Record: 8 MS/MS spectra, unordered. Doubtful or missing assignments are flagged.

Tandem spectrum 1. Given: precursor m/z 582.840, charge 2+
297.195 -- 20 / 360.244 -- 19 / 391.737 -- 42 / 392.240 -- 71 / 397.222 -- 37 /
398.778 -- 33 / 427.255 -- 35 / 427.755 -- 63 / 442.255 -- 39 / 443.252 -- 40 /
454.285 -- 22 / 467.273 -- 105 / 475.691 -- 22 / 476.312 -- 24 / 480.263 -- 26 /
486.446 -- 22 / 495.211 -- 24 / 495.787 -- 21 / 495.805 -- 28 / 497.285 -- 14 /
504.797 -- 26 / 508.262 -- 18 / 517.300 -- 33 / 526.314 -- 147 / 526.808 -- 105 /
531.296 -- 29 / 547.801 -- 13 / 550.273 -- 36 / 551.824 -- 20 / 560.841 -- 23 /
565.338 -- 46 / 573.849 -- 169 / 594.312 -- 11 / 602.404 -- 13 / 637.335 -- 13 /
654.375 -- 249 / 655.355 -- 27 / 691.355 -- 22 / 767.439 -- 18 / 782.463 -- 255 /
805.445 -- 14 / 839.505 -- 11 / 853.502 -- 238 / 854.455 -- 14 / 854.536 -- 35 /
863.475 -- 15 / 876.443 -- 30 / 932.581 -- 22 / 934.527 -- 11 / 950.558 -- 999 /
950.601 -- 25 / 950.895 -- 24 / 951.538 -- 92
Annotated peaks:
  454.285 y3 +H(cam)IK
  782.463 y6 +KAE
  391.737 y6^2+
  853.502 y7 +A
  427.255 y7^2+
  950.558 y8 +P
  637.335 y5-NH3
  467.273 y8-NH3^2+
  517.300 y9-H2O^2+
  565.338 b6-NH3
  573.849 parent-H2O^2+
  297.195 internal PAK
  508.262 internal AEH(cam)I
Best match: ITPAKAEH(cam)IK 35%; else none of these 65%
Precursor neutral mass: 1163.665 Da

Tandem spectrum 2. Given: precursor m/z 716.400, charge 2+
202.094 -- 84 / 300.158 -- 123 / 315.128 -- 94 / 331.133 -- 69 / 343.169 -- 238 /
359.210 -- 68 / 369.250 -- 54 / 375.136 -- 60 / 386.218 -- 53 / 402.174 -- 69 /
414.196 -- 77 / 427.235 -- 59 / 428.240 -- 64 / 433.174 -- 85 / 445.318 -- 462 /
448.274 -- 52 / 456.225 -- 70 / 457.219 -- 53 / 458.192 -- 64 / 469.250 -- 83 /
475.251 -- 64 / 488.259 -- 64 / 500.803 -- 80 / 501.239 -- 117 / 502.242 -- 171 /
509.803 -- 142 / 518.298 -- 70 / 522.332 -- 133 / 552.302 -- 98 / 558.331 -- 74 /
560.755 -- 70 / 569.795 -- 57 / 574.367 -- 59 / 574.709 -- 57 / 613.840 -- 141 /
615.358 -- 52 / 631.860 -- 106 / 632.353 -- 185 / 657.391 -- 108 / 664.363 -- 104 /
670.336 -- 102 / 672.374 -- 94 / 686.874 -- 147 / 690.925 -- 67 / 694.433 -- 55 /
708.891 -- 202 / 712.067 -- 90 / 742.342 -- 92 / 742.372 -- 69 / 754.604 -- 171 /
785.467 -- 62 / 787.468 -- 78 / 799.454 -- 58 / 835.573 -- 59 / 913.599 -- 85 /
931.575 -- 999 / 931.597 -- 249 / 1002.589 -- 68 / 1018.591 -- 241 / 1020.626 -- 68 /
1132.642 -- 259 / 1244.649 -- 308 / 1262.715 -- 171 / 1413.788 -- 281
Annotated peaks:
  445.318 y3 +K(cam)LK
  574.367 y4 +E
  931.575 y7 +PFL
  1018.591 y8 +S
  509.803 y8^2+
  1132.642 y9 +N
  300.158 b3 +AVE
  414.196 b4 +N
  501.239 b5 +S
  500.803 y8-H2O^2+
  1244.649 y10-NH3
  672.374 y11-NH3^2+
  785.467 internal PFLEK(cam)L
Best match: AVENSPFLEK(cam)LK 35%; else none of these 65%
Precursor neutral mass: 1430.785 Da

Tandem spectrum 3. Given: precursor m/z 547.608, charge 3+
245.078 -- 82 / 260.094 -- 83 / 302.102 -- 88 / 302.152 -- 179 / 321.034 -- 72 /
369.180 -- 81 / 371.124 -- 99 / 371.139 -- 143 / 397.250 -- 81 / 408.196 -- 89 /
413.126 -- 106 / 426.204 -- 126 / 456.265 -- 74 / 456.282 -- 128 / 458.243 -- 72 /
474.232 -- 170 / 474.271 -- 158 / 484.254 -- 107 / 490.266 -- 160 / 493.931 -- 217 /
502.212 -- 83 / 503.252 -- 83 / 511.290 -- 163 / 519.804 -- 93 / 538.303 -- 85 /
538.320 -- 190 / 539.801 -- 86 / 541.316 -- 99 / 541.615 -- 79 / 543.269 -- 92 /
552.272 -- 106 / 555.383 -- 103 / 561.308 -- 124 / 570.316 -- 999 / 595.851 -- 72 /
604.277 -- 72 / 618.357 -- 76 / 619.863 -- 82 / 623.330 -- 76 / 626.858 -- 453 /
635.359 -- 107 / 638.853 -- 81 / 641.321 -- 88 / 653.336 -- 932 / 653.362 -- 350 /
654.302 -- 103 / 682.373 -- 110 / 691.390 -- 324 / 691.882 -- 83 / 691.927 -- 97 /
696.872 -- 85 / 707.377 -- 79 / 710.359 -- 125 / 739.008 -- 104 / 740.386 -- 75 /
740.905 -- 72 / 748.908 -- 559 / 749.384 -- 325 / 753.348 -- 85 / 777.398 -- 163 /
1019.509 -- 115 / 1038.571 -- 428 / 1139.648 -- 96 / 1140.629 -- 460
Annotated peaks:
  538.303 y4
  653.336 y5 +D
  1038.571 y8 +SLK(cam)
  570.316 y9^2+ +T
  626.858 y10^2+ +L
  691.390 y11^2+ +E
  748.908 y12^2+ +D
  777.398 y13^2+ +G
  260.094 b3 +SGD
  502.212 b5 +EL
  552.272 b10^2+
  561.308 y9-H2O^2+
  682.373 y11-H2O^2+
  740.386 y12-NH3^2+
  371.124 b4-H2O
  543.269 b10-H2O^2+
  541.615 parent-H2O^3+
  302.102 internal GDE
Best match: SGDELTSLK(cam)DYVTR 30%; else SGDELTSLKD(cam)YVTR 5%; else none of these 65%
Positional isomers that this scan does not fully resolve.
Precursor neutral mass: 1639.802 Da

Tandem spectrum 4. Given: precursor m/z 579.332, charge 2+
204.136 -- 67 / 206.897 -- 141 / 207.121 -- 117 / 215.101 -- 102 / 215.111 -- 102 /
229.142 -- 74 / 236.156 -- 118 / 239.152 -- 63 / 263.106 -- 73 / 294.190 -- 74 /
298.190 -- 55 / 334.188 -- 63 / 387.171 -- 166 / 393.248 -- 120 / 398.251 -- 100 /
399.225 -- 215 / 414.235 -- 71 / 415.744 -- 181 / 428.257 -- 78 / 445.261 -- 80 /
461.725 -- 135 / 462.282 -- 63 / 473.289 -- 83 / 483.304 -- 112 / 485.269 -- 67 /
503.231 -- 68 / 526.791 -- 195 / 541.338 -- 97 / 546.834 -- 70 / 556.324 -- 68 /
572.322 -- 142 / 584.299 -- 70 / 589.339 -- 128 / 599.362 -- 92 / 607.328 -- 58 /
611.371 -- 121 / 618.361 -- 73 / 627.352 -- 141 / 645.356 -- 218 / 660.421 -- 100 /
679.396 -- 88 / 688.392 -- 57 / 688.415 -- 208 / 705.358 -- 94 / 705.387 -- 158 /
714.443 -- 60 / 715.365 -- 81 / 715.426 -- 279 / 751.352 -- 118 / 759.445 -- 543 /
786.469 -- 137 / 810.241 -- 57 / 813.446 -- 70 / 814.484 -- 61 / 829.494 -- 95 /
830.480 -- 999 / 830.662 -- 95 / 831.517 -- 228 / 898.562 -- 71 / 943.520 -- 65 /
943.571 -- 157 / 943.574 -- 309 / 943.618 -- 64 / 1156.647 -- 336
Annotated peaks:
  589.339 y4
  688.392 y5 +V
  759.445 y6 +A
  830.480 y7 +A
  415.744 y7^2+
  943.571 y8 +I
  215.101 b2 +DV
  399.225 b4 +IA
  813.446 y7-NH3
  679.396 b7-H2O
Best match: DVIAAVQK(cam)EK 30%; else DVIAAVQKEK(cam) 30%; else DVIAAVQKE(cam)K 10%; else none of these 30%
Positional isomers that this scan does not fully resolve.
Precursor neutral mass: 1156.649 Da

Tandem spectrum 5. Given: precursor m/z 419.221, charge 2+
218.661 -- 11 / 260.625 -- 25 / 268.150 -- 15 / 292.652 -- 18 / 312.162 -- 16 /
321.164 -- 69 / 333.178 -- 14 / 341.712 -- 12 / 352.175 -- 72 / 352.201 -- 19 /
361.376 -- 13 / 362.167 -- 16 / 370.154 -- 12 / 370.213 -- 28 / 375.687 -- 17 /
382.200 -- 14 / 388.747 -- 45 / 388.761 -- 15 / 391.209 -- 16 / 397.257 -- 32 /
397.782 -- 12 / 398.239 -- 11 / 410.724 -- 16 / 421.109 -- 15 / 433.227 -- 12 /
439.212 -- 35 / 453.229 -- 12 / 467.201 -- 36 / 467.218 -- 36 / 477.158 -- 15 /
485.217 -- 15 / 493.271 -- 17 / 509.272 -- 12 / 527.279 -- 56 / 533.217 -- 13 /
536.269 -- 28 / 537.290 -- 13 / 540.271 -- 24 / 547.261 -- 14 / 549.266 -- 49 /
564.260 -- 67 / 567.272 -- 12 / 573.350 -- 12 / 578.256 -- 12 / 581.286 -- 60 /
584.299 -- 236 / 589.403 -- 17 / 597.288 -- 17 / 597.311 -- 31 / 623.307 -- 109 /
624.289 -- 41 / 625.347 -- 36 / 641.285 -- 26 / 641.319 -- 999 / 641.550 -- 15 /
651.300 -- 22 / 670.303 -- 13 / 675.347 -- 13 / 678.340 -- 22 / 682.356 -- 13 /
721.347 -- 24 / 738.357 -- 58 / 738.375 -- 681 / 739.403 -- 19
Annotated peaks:
  527.279 y4
  584.299 y5 +G
  292.652 y5^2+
  641.319 y6 +G
  321.164 y6^2+
  738.375 y7 +P
  352.175 y2-NH3
  453.229 y3-NH3
  509.272 y4-H2O
  567.272 y5-NH3
  623.307 y6-H2O
  624.289 y6-NH3
  312.162 y6-H2O^2+
  721.347 y7-NH3
  564.260 internal PGGGTH(cam)
Best match: VPGGGTH(cam)R 75%; else none of these 25%
Precursor neutral mass: 836.427 Da

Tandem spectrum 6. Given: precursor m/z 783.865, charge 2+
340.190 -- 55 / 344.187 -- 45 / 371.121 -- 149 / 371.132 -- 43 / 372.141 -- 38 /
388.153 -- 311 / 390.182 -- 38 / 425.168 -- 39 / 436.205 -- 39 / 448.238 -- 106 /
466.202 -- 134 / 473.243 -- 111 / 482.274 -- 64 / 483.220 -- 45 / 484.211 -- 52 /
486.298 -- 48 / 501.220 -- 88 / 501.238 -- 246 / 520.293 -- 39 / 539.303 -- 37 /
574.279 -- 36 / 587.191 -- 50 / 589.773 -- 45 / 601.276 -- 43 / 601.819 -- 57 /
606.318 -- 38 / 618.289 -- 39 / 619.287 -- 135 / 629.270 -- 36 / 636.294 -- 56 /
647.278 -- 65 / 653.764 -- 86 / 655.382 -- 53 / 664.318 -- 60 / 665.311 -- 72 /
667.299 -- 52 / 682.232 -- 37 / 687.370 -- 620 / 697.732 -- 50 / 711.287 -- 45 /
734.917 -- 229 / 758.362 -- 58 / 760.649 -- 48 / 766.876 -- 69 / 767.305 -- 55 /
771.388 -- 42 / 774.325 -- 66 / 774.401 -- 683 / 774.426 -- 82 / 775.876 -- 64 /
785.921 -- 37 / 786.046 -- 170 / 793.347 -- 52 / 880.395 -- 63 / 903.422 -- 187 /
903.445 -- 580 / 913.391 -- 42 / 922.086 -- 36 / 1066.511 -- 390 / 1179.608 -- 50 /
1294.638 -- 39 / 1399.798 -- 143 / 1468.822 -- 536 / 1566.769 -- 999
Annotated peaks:
  448.238 y3 +SWR
  687.370 y6 +PAA
  774.401 y7 +S
  903.445 y8 +E
  1066.511 y9 +Y
  1179.608 y10 +L
  1294.638 y11 +D
  388.153 b4
  501.238 b5 +L
  793.347 b7 +YE
  371.121 b4-NH3
  483.220 b5-H2O
  484.211 b5-NH3
  647.278 b6-NH3
  473.243 a5
Best match: SNADLYESPAASWR 90%
Modified residues: none
Matched intensity: 43%
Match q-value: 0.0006
Precursor neutral mass: 1565.715 Da
Residues whose order the peaks leave open: S1-A3, P9-A11, S12-R14

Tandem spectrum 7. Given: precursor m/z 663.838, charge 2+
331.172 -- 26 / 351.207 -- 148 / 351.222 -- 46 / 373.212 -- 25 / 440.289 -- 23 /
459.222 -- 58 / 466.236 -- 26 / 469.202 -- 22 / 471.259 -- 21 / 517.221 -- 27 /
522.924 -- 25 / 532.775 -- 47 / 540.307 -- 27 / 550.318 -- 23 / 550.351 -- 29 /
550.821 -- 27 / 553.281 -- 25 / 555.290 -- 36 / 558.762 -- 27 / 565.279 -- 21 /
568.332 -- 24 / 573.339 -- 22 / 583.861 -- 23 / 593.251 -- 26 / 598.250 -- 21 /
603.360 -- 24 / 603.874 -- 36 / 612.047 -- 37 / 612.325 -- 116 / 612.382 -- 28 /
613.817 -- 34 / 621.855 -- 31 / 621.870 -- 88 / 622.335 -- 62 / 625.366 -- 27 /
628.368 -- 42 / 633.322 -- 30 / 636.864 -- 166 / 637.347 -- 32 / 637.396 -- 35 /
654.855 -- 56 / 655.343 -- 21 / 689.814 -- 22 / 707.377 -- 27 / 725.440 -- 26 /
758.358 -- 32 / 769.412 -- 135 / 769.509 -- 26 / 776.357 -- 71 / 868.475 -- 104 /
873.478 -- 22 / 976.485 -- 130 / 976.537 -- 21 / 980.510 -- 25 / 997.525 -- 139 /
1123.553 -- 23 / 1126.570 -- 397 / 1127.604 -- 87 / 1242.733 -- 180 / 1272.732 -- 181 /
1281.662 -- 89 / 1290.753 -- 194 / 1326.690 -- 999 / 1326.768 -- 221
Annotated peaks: no ion series assigned
Best match: no confident match
Precursor neutral mass: 1325.661 Da

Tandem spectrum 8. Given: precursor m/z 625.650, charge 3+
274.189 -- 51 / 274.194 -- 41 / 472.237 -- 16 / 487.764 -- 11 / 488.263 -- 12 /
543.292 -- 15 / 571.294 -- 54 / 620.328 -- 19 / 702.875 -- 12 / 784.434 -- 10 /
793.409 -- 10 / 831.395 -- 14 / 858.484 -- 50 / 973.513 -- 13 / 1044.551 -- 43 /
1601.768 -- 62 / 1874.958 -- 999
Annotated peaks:
  274.189 y2 +VR
  858.484 y8
  973.513 y9 +N(deam)
  1044.551 y10 +A
  571.294 b5
  1601.768 b15
  784.434 y7-NH3
  543.292 a5
  1874.958 parent
Best match: ARDEVPYAN(deam)GNGLKDVR 90%
Modified residues: deamidation on N9
Matched intensity: 91%
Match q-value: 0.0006
Precursor neutral mass: 1873.928 Da
Residues whose order the peaks leave open: A1-V5, P6-Y7, G10-D15, V16-R17

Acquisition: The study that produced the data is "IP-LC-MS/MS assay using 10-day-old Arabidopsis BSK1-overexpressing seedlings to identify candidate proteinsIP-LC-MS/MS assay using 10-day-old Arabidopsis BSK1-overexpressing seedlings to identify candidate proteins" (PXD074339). The sample was prepared from Arabidopsis thaliana. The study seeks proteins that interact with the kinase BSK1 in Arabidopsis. Seedling proteins extracted in sucrose/Tris buffer, anti-GFP magnetic bead immunoprecipitation, DTT reduction, iodoacetamide alkylation, trypsin digestion; Easy-nLC 1200 coupled to timsTOF Pro LC-MS/MS. Experimental condition: material: seedlings; time: 10 days; extract: anti-GFP immunoprecipitation. Proteolysis: trypsin. Fragment spectra were generated by CID and measured on timsTOF Pro.